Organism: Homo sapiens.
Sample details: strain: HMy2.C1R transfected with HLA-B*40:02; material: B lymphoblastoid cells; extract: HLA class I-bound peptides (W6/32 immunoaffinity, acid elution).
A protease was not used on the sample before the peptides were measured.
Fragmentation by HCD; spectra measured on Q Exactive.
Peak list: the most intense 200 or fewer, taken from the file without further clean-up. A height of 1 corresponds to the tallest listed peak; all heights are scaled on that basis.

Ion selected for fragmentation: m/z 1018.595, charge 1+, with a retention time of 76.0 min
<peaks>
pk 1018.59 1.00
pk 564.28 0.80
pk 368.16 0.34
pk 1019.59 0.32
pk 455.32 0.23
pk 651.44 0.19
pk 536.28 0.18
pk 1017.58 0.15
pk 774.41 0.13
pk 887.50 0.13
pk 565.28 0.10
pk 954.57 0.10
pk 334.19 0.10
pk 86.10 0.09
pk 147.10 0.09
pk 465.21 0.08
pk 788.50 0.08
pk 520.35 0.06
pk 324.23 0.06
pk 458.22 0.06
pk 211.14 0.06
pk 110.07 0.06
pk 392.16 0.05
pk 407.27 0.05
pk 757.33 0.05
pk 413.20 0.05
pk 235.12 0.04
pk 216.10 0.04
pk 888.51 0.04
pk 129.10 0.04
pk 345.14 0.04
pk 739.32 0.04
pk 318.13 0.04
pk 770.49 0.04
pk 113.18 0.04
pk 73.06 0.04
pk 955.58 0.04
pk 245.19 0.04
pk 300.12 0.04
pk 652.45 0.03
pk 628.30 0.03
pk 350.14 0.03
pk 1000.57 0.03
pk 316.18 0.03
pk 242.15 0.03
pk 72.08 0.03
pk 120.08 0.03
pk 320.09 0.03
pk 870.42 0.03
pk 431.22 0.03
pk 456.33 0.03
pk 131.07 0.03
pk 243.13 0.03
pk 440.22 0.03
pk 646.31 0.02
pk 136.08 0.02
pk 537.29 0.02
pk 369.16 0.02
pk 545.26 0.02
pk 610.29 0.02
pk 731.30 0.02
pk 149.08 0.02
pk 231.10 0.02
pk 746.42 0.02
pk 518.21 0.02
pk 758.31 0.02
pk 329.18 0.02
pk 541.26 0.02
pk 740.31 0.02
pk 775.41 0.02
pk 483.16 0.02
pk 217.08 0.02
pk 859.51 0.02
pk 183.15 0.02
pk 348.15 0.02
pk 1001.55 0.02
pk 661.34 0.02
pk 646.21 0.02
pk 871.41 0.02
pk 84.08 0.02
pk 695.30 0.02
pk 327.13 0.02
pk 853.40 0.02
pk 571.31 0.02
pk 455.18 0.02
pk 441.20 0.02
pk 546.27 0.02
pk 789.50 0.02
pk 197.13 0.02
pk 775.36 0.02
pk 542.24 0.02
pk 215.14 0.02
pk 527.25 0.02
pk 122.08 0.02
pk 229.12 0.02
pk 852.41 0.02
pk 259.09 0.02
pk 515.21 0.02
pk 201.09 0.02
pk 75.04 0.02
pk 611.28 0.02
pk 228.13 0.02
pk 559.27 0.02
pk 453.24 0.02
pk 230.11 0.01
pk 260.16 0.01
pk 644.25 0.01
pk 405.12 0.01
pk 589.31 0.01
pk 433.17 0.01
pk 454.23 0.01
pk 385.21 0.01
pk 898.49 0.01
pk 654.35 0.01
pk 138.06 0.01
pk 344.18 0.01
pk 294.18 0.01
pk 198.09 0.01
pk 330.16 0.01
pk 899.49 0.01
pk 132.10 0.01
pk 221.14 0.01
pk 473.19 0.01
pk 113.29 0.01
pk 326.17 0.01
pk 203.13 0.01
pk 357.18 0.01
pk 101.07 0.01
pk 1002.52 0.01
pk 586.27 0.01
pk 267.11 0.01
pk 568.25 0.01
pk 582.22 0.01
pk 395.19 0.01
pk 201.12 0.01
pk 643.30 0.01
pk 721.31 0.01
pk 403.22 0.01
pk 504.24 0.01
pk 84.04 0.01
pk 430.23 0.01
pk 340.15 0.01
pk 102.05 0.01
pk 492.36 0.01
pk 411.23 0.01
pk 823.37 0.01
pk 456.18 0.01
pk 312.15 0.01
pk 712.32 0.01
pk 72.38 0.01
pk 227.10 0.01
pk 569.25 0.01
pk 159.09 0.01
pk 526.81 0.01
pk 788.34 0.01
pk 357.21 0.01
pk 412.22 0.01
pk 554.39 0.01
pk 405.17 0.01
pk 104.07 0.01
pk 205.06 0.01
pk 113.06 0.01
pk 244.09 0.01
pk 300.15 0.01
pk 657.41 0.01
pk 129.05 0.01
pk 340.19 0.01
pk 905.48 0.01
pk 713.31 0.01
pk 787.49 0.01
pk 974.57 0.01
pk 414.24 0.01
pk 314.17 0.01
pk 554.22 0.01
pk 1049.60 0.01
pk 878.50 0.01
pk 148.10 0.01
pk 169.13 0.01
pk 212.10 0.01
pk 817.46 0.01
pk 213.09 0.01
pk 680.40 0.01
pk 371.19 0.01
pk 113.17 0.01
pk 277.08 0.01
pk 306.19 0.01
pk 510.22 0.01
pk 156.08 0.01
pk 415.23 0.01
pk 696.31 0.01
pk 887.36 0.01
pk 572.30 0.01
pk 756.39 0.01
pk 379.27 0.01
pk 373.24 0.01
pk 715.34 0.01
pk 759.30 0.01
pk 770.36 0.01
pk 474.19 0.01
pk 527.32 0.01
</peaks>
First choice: TEHPVPIIL [0.99]
Modifications: none
Molecular formula: C48H79N11O13
Theoretical neutral mass: 1017.5859 Da
Share of listed intensity explained: 61%
Backbone bonds with an ion: 6 of 8
Source protein: Serine/threonine-protein kinase LMTK2 (LMTK2, Q8IWU2)
Protein positions: 1314-1322
Protein's organism: Homo sapiens
Ions assigned:
* 132.10 = y1
* 245.19 = y2
* 455.32 = y4
* 554.39 = y5
* 651.44 = y6
* 788.50 = y7
* 231.10 = b2
* 368.16 = b3
* 465.21 = b4
* 564.28 = b5
* 774.41 = b7
* 887.50 = b8
* 536.28 = a5
* 746.42 = a7
* 859.51 = a8
* 1018.59 = parent
* 169.13 = internal PV-CO
* 183.15 = internal PI-CO
* 197.13 = internal PV
* 211.14 = internal PI
* 235.12 = internal HP
* 267.11 = internal EH
* 294.18 = internal PVP
* 324.23 = internal PII
* 334.19 = internal HPV
* 407.27 = internal PVPI
* 520.35 = internal PVPII
* 72.08 = V immonium
* 84.04 = E-H2O immonium
* 86.10 = L/I immonium
* 102.05 = E immonium
* 110.07 = H immonium
* 369.16 = b3 isotope
* 456.33 = y4 isotope
* 537.29 = a5 isotope
* 565.28 = b5 isotope
* 652.45 = y6 isotope
* 775.41 = b7 isotope
* 789.50 = y7 isotope
* 888.51 = b8 isotope
* 1019.59 = parent isotope